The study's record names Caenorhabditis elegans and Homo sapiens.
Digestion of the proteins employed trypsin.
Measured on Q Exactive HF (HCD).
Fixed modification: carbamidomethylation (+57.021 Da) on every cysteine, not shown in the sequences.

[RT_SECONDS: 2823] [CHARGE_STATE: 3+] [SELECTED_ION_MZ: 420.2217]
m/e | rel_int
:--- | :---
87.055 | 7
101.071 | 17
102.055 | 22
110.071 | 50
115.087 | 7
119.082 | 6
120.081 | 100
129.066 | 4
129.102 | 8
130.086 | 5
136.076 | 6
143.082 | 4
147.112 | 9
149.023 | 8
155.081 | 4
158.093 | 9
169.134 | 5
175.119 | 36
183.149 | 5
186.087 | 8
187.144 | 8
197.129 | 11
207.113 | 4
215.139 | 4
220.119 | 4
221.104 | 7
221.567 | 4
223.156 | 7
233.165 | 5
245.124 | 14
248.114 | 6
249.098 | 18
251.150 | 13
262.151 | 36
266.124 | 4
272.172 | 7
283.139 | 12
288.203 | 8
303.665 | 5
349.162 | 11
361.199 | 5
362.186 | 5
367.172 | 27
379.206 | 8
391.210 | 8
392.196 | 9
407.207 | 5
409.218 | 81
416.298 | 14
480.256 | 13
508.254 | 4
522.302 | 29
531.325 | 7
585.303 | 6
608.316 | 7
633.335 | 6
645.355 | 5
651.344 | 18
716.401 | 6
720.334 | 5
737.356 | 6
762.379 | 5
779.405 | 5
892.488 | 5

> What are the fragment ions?
ion	m/z
Imm-Q	101.071
Imm-E	102.055
Imm-H	110.071
Imm-F	120.081
y1-NH3	158.093
y1	175.119
int(HL-CO)	223.156
y2-NH3	245.124
int(HL)	251.150
y2	262.151
int(QH)	266.124
b3-H2O	349.162
b3	367.172
int(QHL)	379.206
y3-H2O	391.210
y3-NH3	392.196
y3	409.218
b4	480.256
int(HLQE)	508.254
y4	522.302
b5	608.316
y5-H2O	633.335
y5	651.344
b6-NH3	720.334
b6	737.356
y6-NH3	762.379
y6	779.405
y7	892.488

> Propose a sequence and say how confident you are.
* TQHLQELFSR: confident